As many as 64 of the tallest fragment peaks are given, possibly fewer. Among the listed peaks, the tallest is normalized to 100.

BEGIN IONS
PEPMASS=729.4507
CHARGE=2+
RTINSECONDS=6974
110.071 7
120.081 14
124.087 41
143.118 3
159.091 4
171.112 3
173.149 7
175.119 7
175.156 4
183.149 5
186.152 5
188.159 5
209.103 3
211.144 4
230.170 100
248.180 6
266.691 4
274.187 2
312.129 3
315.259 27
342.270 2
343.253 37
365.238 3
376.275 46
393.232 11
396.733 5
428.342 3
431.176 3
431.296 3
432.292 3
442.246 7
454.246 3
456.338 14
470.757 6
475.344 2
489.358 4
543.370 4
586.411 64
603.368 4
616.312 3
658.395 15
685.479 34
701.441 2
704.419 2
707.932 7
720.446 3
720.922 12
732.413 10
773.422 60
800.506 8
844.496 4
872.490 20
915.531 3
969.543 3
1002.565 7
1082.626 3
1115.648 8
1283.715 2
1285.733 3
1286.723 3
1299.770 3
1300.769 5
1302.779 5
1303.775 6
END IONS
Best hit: [+229.1629]-ILSDDVPIK[+229.1629] - 99%
Mods: a TMT 6/10/11-plex tag on the N-terminus and a TMT 6/10/11-plex tag on K9
Elemental formula: C61[13C]8H118N12[15N]2O19
Error: -2.6 ppm
Share of listed intensity explained: 67%
Protein match: UV excision repair protein RAD23 homolog A (Rad23a, P54726)
Protein positions: 54-62
Order not fixed by the main ion series: none
Assignments: 230.170 = tag ion | 586.411 = y3 | 773.422 = b5 | 376.275 = y1 | 343.253 = b1 | 685.479 = y4 | 315.259 = a1 | 872.490 = b6 | 658.395 = b4 | 456.338 = b2 | 1115.648 = y8 | 800.506 = y5 | 1002.565 = y7 | 183.149 = PI-CO internal | 543.370 = b3 | 211.144 = PI internal | 489.358 = y2 | 844.496 = a6 | 969.543 = b7 | 720.446 = precursor-H2O²⁺ | 1082.626 = b8 | 431.176 = LSDD internal | 428.342 = a2 | 915.531 = y6

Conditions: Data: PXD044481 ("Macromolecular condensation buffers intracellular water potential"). In terms of species, the sample is from Mus musculus. Lysis in urea, Lys-C/trypsin digestion, TMT10plex labelling, pooled, basic pH reverse-phase fractionation into 18 fractions, nanoLC-MS/MS on Q Exactive Plus, data-dependent acquisition. Proteolytic enzyme: trypsin. MS2 fragmentation method: HCD.